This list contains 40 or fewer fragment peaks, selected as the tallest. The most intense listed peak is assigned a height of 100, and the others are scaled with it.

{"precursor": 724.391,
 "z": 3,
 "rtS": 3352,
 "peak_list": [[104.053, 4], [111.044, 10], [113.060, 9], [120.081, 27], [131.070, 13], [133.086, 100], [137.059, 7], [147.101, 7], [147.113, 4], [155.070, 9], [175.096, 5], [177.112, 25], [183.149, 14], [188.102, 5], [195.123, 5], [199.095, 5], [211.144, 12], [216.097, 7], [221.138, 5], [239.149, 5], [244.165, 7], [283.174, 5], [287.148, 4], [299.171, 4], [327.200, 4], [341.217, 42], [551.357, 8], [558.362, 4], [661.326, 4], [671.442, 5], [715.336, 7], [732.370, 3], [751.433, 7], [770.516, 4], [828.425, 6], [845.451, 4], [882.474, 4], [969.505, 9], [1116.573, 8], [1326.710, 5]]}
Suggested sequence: NTFANLALPLFSMAEPLPPK (0.99)
Molecular formula: C102H159N23O27S; Backbone bonds with an ion: 12 of 19; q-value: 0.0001; Precursor neutral mass: 2170.151 Da; Order not fixed by the main ion series: N1-T2, F3-L6, P9-L10, A14-E15, P16-L17
Fragment ions: 104.05 is imm(M); 120.08 is imm(F); 147.11 is y1; 188.10 is a2; 216.10 is b2; 244.17 is y2; 299.17 is internal ANL; 341.22 is y3; 551.36 is y5; 661.33 is b6; 715.34 is b7-17; 732.37 is b7; 751.43 is y7; 828.43 is b8-17; 845.45 is b8; 882.47 is y8; 969.51 is y9; 1116.57 is y10; 1326.71 is y12

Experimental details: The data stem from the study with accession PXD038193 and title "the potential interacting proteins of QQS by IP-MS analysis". Species sampled: Arabidopsis thaliana. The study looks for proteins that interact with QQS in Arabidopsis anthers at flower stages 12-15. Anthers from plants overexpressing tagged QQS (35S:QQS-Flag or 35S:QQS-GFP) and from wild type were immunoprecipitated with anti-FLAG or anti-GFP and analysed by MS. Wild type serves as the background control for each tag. Sample details: material: anthers; time: flower stage 12-15; genotype: wild type; extract: anti-FLAG immunoprecipitation. Protein digestion was performed with trypsin. The instrument in this experiment was LTQ; ions were fragmented by HCD.